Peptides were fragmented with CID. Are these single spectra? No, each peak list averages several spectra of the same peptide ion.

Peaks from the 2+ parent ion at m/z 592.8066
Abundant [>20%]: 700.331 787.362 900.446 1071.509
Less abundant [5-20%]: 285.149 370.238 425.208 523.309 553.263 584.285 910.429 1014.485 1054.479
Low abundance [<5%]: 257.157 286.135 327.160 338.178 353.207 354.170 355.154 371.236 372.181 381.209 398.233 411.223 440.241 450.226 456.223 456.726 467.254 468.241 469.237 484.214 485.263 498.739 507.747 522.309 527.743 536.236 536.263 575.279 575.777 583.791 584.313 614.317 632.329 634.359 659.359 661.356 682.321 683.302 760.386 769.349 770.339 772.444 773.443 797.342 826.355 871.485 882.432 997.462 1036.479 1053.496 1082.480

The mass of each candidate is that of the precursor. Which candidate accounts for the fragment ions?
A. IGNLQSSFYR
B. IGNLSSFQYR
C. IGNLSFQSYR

C. The b and y ions that match come to 10 for A, 11 for B and 15 for C.

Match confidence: confident
Matched peaks: {"a3": 257.157, "b3": 285.149, "y2": 338.178, "a4": 370.238, "a4 M+1": 371.236, "int. GNLS": 372.181, "b4-NH3": 381.209, "b4": 398.233, "y3": 425.208, "b5-H2O": 467.254, "b5-NH3": 468.241, "b5-NH3 M+1": 469.237, "b5": 485.263, "y8-H2O 2+": 498.739, "y8 2+": 507.747, "y9-NH3 2+": 527.743, "y4-NH3": 536.236, "y9 2+": 536.263, "y4": 553.263, "precursor-H2O 2+": 583.791, "precursor-NH3 2+": 584.285, "b6-H2O": 614.317, "b6": 632.329, "y5-H2O": 682.321, "y5-NH3": 683.302, "y5": 700.331, "b7": 760.386, "y6-H2O": 769.349, "y6-NH3": 770.339, "y6": 787.362, "y7-H2O": 882.432, "y7": 900.446, "y8-NH3": 997.462, "y8": 1014.485, "y9-H2O": 1053.496, "y9-NH3": 1054.479, "y9": 1071.509}